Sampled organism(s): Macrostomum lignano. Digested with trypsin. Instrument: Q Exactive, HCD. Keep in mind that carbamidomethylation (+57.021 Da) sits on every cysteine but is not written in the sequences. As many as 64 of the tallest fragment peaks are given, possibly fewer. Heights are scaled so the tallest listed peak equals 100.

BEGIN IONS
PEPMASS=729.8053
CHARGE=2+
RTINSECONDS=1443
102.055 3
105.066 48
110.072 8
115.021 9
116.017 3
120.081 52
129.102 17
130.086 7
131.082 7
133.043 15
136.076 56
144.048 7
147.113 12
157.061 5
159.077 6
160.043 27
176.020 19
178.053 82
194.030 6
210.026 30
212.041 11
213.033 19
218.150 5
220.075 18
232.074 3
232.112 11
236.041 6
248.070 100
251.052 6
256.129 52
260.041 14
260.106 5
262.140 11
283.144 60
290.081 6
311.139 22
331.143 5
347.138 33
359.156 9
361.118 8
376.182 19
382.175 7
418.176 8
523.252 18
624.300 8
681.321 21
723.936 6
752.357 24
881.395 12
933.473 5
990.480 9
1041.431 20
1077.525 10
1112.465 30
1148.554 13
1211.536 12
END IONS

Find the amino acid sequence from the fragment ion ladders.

Precursor m/z 729.8053, charge 2+, neutral mass 1457.596 Da.

Starting from water plus a proton (19.018), the y series reads from the C-terminus:
y1 147.113: +128.095 = K
y2 262.140: +115.027 = D
y3 376.182: +114.042 = N
y4 523.252: +147.070 = F
y5 624.300: +101.048 = T
y6 681.321: +57.021 = G
y7 752.357: +71.036 = A
y8 881.395: +129.038 = E
y9 1041.431: +160.036 = C(+57.02)
y10 1112.465: +71.034 = A
y11 1211.536: +99.071 = V
The last y ion falls 247.07 short of MH+, which corresponds to maybe C(+57.02) + S; order not shown

b ladder, read from the N-terminal end, beginning with a proton (1.007):
b2 248.070: +247.063 = maybe C(+57.02) + S; order not shown
b3 347.138: +99.068 = V
b4 418.176: +71.038 = A

These steps get as far as {247.063}VACEAGTFNDK, leaving the gaps open.

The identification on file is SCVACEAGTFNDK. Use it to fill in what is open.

247.063: SC[+57.0215], 247.063 by calculation
Its calculated mass is 1457.592 Da, and the precursor gives 1457.596.

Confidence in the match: 99%
Identified fragments:
- immonium E, 102.055
- immonium F, 120.081
- y1-H2O+, 129.102
- y1-NH3+, 130.086
- immonium C(cam), 133.043
- y1+, 147.113
- a2+, 220.075
- b2+, 248.070
- y2+, 262.140
- internal CVA, 331.143
- b3+, 347.138
- y3-NH3+, 359.156
- internal ACE, 361.118
- y3+, 376.182
- b4+, 418.176
- y4+, 523.252
- y5+, 624.300
- y6+, 681.321
- y7+, 752.357
- y8+, 881.395
- y9+, 1041.431
- y10+, 1112.465
- y11+, 1211.536